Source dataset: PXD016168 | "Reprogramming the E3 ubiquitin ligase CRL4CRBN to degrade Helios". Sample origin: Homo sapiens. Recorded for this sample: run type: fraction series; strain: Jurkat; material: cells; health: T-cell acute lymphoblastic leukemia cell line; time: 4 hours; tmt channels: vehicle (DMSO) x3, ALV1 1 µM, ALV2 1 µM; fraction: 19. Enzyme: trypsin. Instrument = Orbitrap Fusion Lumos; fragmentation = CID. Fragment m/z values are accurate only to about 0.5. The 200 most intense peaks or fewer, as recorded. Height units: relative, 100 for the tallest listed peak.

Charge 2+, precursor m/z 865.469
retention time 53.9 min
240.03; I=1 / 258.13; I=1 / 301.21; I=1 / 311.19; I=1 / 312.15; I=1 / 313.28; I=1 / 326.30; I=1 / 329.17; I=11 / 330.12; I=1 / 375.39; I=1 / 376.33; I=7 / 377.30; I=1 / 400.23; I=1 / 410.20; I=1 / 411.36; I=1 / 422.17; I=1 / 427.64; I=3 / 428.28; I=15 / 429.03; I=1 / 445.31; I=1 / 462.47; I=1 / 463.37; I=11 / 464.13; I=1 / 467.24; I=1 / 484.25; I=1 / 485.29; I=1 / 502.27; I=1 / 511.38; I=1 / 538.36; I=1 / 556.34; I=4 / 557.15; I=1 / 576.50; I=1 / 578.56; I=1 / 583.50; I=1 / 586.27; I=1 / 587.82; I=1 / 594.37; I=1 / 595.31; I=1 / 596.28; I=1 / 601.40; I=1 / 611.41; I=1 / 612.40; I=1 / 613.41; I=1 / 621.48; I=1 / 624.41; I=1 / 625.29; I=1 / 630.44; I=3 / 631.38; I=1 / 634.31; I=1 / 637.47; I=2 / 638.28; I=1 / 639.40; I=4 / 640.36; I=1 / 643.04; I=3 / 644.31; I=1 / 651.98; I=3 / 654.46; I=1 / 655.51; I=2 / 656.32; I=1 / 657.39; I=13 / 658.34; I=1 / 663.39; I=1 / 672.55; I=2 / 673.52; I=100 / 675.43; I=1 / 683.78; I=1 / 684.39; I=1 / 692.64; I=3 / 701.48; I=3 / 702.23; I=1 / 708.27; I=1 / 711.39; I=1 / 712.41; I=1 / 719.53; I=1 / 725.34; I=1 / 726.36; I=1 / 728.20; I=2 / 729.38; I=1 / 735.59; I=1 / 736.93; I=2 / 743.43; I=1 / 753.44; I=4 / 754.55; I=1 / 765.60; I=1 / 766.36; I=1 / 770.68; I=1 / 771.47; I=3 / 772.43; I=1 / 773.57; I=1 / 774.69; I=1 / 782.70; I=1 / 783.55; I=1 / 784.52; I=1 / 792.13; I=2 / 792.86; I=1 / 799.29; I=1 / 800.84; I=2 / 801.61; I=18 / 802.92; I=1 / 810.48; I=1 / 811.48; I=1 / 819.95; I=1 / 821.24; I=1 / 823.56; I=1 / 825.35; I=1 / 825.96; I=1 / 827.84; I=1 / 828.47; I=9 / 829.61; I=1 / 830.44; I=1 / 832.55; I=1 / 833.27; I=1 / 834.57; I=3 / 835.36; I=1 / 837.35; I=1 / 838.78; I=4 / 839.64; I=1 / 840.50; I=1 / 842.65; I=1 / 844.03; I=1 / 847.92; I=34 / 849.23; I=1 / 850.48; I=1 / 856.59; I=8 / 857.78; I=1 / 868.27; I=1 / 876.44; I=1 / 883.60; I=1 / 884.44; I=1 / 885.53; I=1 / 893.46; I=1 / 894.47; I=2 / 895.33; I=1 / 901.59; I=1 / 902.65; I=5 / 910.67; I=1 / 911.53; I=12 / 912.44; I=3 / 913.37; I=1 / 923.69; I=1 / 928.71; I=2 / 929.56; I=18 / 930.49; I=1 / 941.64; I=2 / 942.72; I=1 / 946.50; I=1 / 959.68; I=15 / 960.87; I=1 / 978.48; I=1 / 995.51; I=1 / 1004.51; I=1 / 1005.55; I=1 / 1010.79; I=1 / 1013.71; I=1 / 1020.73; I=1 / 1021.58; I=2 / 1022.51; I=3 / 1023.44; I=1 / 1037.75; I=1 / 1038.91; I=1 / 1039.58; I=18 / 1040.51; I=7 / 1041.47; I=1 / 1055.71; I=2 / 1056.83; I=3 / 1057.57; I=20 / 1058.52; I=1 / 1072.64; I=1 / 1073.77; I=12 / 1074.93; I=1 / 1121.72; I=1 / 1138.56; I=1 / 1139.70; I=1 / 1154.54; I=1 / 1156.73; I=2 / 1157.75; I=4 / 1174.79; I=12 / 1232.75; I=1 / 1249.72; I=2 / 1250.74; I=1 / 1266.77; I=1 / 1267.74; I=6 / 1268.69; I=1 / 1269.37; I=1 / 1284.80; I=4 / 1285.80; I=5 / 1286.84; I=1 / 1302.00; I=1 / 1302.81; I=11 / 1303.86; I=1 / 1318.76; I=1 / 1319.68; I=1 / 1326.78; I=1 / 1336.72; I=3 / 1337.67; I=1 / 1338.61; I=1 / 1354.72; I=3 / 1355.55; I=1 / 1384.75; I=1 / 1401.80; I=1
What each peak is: y1+ +K(tmt) (376.33) | y2+ +S (463.37) | y4+ +PL (673.52) | y5+ +Q (801.61) | y6+ +T (902.65) | y7+ +G (959.68) | y8+ +N (1073.77) | y9+ +T (1174.79) | y10+ +Q (1302.81) | y10++ (651.98) | y11++ +V (701.48) | y12++ +A (736.93) | b3+ +(ac)-SQA (329.17) | b4+ +V (428.28) | b5+ +Q (556.34) | b6+ +T (657.39) | b7+ +N (771.47) | b8+ +G (828.47) | b9+ +T (929.56) | b10+ +Q (1057.57) | b12+ +PL (1267.74) | b13+ +S (1354.72) | y4-H2O+ (655.51) | y7-H2O+ (941.64) | y9-H2O+ (1156.73) | y9-NH3+ (1157.75) | y10-H2O+ (1284.80) | y10-NH3+ (1285.80) | b6-H2O+ (639.40) | b7-H2O+ (753.44) | b9-H2O+ (911.53) | b10-H2O+ (1039.58) | b12-H2O+ (1249.72) | b13-H2O+ (1336.72) | precursor-H2O++ (856.59) | y1+ M+1 (377.30) | b5+ M+1 (557.15) | y4-H2O+ M+1 (656.32) | b6+ M+1 (658.34) | b7-H2O+ M+1 (754.55) | b7+ M+1 (772.43) | b8+ M+1 (829.61) | b9+ M+1 (930.49) | y7-H2O+ M+1 (942.72) | y7+ M+1 (960.87) | b10+ M+1 (1058.52) | y8+ M+1 (1074.93) | b12-H2O+ M+1 (1250.74) | b12+ M+1 (1268.69) | y10-NH3+ M+1 (1286.84) | y10+ M+1 (1303.86) | b13-H2O+ M+1 (1337.67) | b13+ M+1 (1355.55)
Potential peptides:
1) (ac)-SQAVQTNGTQPLSK(tmt) | 0.99
Calculated mass: 1728.9209 Da; Intensity explained: 75%; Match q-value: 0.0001; Observed mass: 1728.923 Da